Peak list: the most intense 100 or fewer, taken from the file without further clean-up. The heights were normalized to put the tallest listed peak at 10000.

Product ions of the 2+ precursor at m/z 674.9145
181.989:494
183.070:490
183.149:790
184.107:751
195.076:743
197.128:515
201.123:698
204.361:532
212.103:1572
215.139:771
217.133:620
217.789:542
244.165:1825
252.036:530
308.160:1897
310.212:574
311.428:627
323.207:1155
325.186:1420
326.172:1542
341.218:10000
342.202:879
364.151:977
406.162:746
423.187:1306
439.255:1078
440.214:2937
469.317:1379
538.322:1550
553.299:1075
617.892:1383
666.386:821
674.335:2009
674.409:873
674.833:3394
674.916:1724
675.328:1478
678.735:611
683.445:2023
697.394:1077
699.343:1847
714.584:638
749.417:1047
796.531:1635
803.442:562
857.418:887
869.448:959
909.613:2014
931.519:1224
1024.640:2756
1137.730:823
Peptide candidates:
- NPLDLITIKPPK (prob. 0.99)
PTMs: none
Molecular formula: C63H109N15O17
Calculated monoisotopic mass: 1347.8126 Da
Error: +1.4 ppm
Bond coverage: 9 of 11
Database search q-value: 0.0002
Protein match: Homoserine kinase (thrB, Q8KAW7)
Position in protein: 167-178
Species: Chlorobaculum tepidum
Precursor neutral mass: 1347.814 Da
Residues the ladder does not order: T7-I8, P11-K12
Peak annotations: 184.107 a2, 195.076 b2-NH3, 197.128 internal IT-H2O, 212.103 b2, 215.139 internal IT, 244.165 y2, 308.160 b3-NH3, 323.207 y3-H2O, 325.186 b3, 326.172 internal PLD, 341.218 y3, 342.202 internal LDL, 423.187 b4-NH3, 439.255 internal PLDL, 440.214 b4, 469.317 y4, 553.299 b5, 617.892 y11++, 666.386 b6, 674.916 p++, 683.445 y6, 749.417 b7-H2O, 796.531 y7, 909.613 y8, 1024.640 y9, 1137.730 y10

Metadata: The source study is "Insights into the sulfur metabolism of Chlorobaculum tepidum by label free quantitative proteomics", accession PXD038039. The sample is from Chlorobaculum tepidum TLS. Lysis in S-TRAP buffer, TCEP/IAA, S-TRAP digestion, C18 desalting; nanoLC (C18, 45 min gradient for globules, 180 min for cells) on Orbitrap Fusion Lumos, DDA, HCD. Conditions of this sample: material: whole cell lysate; time: 40 hours post incubation. Digested with trypsin. Fragmentation by HCD.